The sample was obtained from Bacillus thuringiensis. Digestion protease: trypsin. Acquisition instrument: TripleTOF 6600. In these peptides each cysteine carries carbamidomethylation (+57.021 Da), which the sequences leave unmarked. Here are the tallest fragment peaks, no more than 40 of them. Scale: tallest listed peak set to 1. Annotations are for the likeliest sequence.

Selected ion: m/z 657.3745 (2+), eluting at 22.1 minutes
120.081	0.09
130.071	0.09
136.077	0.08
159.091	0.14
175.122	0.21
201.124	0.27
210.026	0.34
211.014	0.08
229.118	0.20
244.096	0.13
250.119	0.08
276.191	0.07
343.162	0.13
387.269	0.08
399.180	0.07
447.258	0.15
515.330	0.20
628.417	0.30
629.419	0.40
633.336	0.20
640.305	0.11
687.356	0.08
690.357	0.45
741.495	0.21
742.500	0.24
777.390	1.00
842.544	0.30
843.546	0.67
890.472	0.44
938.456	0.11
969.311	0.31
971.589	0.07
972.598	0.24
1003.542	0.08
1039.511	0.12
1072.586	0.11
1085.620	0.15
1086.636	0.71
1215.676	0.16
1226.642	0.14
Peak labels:
ion	m/z
y(1)	175.122
y(3)	387.269
y(4)	515.330
y(5)	628.417
y(6)	741.495
y(7)	842.544
y(8)	971.589
y(9)	1085.620
b(2)	229.118
b(3)	343.162
a(2)	201.124
What it could be:
#1 VENETIIQLVR (0.99)
Modified residues: none
Calculated mass: 1312.7351 Da
Precursor error: -0.5 ppm
Share of listed intensity explained: 23%
Bond coverage: 8 of 10
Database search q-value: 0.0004
Stretches of unproven order: V1-E2, L9-V10